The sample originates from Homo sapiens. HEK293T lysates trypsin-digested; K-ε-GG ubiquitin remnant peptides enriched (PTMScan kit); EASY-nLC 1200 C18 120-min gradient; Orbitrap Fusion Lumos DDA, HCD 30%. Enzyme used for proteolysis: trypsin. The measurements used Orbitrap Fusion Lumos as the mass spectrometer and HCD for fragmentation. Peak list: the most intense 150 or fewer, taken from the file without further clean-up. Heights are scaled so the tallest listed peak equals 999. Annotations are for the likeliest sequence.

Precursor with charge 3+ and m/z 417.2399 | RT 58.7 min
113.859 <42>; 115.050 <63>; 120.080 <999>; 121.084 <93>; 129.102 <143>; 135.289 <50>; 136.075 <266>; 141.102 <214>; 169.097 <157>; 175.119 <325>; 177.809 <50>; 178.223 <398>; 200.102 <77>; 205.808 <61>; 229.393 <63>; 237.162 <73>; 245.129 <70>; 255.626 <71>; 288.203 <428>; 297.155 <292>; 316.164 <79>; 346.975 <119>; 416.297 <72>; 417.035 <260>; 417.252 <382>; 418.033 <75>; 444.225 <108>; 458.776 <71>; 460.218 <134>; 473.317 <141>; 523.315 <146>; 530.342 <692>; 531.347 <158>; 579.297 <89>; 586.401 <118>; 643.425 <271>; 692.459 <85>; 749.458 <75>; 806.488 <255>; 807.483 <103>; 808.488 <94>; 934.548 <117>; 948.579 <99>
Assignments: 175.119 [y1 +R]; 288.203 [y2 +L]; 530.342 [y3 +K(gg)]; 643.425 [y4 +L]; 806.488 [y5 +Y]; 934.548 [y6 +Q]; 245.129 [b2 +FP]; 316.164 [b3 +A]; 444.225 [b4 +Q]; 141.102 [int(PA-CO)]; 169.097 [int(PA)]; 200.102 [int(AQ)]; 297.155 [int(PAQ)]; 460.218 [int(PAQY)]; 120.080 [immonium F]; 136.075 [immonium Y]; 121.084 [immonium F isotope]; 531.347 [y3 isotope]
Likeliest peptide: FPAQYLK(gg)LR
Chance of being right: 99%
Close rivals: none
Modified residues: a diglycine remnant of ubiquitin on K7
Molecular formula: C59H92N16O14
Calculated monoisotopic mass: 1248.6979 Da
Error: -0.0 ppm
Bond coverage: 7 of 8
Taxon: Homo sapiens
Precursor neutral mass: 1248.698 Da